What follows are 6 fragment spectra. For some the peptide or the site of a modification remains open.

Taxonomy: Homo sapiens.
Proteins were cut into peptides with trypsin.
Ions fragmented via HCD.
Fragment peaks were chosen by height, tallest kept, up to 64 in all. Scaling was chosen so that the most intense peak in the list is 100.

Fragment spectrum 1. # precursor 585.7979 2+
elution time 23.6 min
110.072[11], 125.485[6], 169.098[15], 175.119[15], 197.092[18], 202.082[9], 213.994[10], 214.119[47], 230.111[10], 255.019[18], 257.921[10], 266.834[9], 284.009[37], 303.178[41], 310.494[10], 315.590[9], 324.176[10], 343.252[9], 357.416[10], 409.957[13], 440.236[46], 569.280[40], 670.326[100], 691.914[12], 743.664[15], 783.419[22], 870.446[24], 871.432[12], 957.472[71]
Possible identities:
  VNSSLTEHQR (near certain)
Neutral mass: 1169.581 Da
Marked peaks: 670.326 y_5; 957.472 y_8; 214.119 b_2; 440.236 y_3; 303.178 y_2; 569.280 y_4; 870.446 y_7; 783.419 y_6; 197.092 b_2-NH3; 175.119 y_1; 110.072 immonium H; 202.082 internal NS

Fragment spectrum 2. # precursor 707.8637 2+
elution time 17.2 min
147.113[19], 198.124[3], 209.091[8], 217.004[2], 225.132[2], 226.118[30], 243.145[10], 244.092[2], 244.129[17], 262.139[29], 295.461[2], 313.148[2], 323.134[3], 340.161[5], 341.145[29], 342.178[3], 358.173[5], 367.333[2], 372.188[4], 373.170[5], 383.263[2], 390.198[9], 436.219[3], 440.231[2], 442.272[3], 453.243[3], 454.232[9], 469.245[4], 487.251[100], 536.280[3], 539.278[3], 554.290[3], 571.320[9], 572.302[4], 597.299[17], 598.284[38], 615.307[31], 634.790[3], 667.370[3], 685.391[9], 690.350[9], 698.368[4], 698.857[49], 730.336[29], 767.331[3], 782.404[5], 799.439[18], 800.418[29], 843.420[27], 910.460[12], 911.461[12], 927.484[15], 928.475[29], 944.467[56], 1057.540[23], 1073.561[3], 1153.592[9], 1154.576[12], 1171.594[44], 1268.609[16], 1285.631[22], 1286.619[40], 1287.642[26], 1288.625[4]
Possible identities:
  KN[+0.9840]NLTLDQPQDK (toss-up)
  KNN[+0.9840]LTLDQPQDK (toss-up)
The site of the modification is ambiguous.
Neutral mass: 1413.713 Da
Marked peaks (first sequence): 487.251 y_4; 944.467 y_8; 698.857 precursor-H2O++; 1171.594 y_10; 1286.619 y_11; 598.284 y_5-NH3; 615.307 y_5; 226.118 b_2-H2O; 262.139 y_2; 928.475 b_8; 341.145 b_3-NH3; 730.336 y_6; 800.418 b_7; 843.420 y_7; 147.113 y_1; 244.129 b_2; 597.299 y_5-H2O; 1268.609 b_11; 911.461 b_8-H2O 13C; 910.460 b_8-H2O; 1154.576 y_10-NH3; 1153.592 b_10; 390.198 y_3; 454.232 b_4-NH3; 685.391 b_6; 782.404 b_7-H2O; 373.170 y_3-NH3; 340.161 b_3-H2O; 358.173 b_3; 572.302 b_5; 372.188 y_3-H2O; 453.243 b_4-H2O; 554.290 b_5-H2O; 667.370 b_6-H2O; 244.092 internal DQ

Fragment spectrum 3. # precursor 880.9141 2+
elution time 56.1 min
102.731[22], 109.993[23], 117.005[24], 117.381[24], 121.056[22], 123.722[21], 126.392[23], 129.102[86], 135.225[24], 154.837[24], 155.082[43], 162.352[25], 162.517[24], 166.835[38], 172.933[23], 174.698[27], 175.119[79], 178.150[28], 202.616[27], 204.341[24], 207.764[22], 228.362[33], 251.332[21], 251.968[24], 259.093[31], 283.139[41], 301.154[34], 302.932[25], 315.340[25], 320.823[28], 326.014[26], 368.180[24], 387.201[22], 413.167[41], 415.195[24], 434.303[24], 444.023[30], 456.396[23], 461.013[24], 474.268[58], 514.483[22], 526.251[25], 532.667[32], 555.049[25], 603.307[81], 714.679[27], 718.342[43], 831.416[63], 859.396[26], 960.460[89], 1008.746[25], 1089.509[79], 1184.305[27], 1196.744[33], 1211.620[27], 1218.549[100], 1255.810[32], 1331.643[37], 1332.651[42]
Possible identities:
  [+43.0058]-KEELEEELDEAVER (near certain)
Neutral mass: 1759.814 Da
Marked peaks: 1218.549 y_10; 960.460 y_8; 603.307 y_5; 175.119 y_1; 1089.509 y_9; 831.416 y_7; 474.268 y_4; 718.342 y_6; 1332.651 y_11 13C; 283.139 b_2-H2O; 413.167 b_3-NH3; 1331.643 y_11; 301.154 b_2; 526.251 b_4-NH3

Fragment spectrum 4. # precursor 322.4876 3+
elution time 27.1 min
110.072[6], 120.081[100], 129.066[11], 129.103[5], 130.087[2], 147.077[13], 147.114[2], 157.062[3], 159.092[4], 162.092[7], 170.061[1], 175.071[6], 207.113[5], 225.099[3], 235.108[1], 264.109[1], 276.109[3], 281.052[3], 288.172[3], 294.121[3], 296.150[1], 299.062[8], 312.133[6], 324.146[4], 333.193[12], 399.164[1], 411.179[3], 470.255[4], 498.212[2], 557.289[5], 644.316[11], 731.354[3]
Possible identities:
  FSSSSHWK (near certain)
Neutral mass: 964.441 Da
Marked peaks: 120.081 immonium F; 147.077 internal SS-CO; 333.193 y_2; 644.316 y_5; 110.072 immonium H; 312.133 internal SSH; 175.071 internal SS; 557.289 y_4; 207.113 a_2; 129.103 y_1-H2O; 324.146 internal HW; 470.255 y_3; 159.092 immonium W; 225.099 internal SH; 411.179 internal SHW; 157.062 internal SS-H2O; 294.121 internal SSH-H2O; 731.354 y_6; 498.212 internal SSHW; 130.087 y_1-NH3; 147.114 y_1; 399.164 internal SSSH; 235.108 b_2; 296.150 internal HW-CO

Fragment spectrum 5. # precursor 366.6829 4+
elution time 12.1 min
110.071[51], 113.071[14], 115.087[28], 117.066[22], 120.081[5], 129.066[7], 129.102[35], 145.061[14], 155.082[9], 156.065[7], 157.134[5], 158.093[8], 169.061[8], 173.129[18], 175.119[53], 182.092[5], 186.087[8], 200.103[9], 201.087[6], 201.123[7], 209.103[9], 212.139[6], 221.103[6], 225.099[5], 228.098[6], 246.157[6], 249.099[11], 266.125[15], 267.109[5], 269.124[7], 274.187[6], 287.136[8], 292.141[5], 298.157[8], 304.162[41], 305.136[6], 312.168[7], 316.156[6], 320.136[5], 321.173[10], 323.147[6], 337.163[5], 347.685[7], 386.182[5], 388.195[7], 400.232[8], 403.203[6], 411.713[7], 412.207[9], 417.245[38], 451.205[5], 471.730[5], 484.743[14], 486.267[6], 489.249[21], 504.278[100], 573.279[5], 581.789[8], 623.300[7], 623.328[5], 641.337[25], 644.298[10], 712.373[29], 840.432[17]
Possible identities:
  GSRGQ[+0.9840]HQAHSLER (likely)
  GSRGQHQAHSLER isolated at M+1 (long shot)
  GSR[+0.9840]GQHQAHSLER (long shot)
Neutral mass: 1462.702 Da
Marked peaks (first sequence): 504.278 y_4; 175.119 y_1; 110.071 immonium H; 304.162 y_2; 417.245 y_3; 712.373 y_6; 641.337 y_5; 117.066 a_2; 489.249 y_8++; 173.129 internal SL-CO; 840.432 y_7; 266.125 internal HQ; 145.061 b_2; 321.173 y_5++; 209.103 internal AH; 412.207 y_7-NH3++; 200.103 internal QA; 287.136 y_2-NH3; 158.093 y_1-NH3; 411.713 y_7-H2O++; 312.168 y_5-H2O++; 201.123 internal SL; 347.685 y_6-H2O++; 486.267 y_4-H2O; 573.279 y_10-H2O++; 267.109 internal Q[+0.9840]H; 623.328 y_5-H2O; 337.163 internal HQA; 225.099 internal HS

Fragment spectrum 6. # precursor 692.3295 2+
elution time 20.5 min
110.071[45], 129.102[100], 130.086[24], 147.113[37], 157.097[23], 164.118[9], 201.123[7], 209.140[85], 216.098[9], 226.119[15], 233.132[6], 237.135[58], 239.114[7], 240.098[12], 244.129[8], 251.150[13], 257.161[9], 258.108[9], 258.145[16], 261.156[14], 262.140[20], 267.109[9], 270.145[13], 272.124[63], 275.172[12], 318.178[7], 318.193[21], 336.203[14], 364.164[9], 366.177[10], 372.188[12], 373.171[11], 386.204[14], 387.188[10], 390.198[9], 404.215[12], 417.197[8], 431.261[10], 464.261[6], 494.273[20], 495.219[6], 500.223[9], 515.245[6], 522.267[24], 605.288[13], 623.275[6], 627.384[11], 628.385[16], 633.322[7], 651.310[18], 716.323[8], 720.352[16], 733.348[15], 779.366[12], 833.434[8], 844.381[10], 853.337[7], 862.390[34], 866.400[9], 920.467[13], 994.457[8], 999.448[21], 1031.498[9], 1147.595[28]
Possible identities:
  GVDLHEQSQQN[+0.9840]K (likely)
  GVDLHEQSQQ[+0.9840]NK (long shot)
The site of the modification is ambiguous.
Neutral mass: 1382.644 Da
Marked peaks (first sequence): 129.102 a_2; 272.124 b_3; 110.071 immonium H; 147.113 y_1; 862.390 y_7; 130.086 y_1-NH3; 522.267 b_5; 157.097 b_2; 999.448 y_8; 494.273 a_5; 262.140 y_2; 651.310 b_6; 733.348 y_6; 605.288 y_5; 251.150 internal LH; 779.366 b_7; 372.188 y_3-H2O; 240.098 internal EQ-H2O; 373.171 y_3-NH3; 366.177 internal DLH; 844.381 y_7-H2O; 866.400 b_8; 500.223 y_8++; 267.109 internal HE; 216.098 internal QS; 258.108 internal EQ; 390.198 y_3; 994.457 b_9; 244.129 a_3; 716.323 y_6-NH3; 239.114 internal HE-CO; 495.219 internal DLHE